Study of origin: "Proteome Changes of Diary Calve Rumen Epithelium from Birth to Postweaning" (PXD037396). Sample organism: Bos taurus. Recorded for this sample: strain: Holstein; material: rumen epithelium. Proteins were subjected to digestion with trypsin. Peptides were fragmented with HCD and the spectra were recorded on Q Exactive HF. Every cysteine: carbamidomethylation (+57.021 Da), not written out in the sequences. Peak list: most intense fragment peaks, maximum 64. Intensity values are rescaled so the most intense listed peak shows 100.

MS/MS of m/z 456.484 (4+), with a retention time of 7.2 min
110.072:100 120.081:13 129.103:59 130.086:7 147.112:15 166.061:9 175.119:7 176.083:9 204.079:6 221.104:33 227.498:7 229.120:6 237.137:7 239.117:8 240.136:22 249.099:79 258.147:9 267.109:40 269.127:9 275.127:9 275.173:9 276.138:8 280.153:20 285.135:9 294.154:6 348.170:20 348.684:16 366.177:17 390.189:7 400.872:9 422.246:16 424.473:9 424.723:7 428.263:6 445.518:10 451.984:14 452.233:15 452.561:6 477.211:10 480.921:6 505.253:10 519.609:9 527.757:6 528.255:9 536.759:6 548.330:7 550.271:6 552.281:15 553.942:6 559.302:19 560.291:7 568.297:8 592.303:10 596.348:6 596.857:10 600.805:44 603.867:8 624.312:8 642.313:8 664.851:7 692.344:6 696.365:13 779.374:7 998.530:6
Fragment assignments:
147.112	y1 +K
275.173	y2 +Q
422.246	y3 +F
559.302	y4 +H
280.153	y4++
696.365	y5 +H
348.684	y5++
552.281	y9++
600.805	y10++ +P
400.872	y10+++
664.851	y11++ +K
519.609	y13+++ +VE
267.109	b2 +EH
366.177	b3 +V
129.103	y1-H2O
130.086	y1-NH3
258.147	y2-NH3
592.303	y10-NH3++
249.099	b2-H2O
348.170	b3-H2O
477.211	b4-H2O
624.312	b11-NH3++
692.344	b12-H2O++
239.117	a2
451.984	prec-H2O++++
452.233	prec-NH3++++
229.120	internal VE
237.137	internal HV
269.127	internal PGN
275.127	internal HH
285.135	internal HF
505.253	internal PGNVH
642.313	internal PGNVHH
110.072	imm(H)
120.081	imm(F)
Possible sequences:
1) EHVEKPGNVHHHFQK [99%]
PTMs: none; Theoretical neutral mass: 1821.9023 Da; Explained intensity: 73%; Bond coverage: 10 of 14; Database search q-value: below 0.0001; Protein: Serpin family B member 4 (LOC107131803, G3X8C3); Neutral mass: 1821.907 Da; Residues whose order the peaks leave open: E1-H2, G7-H10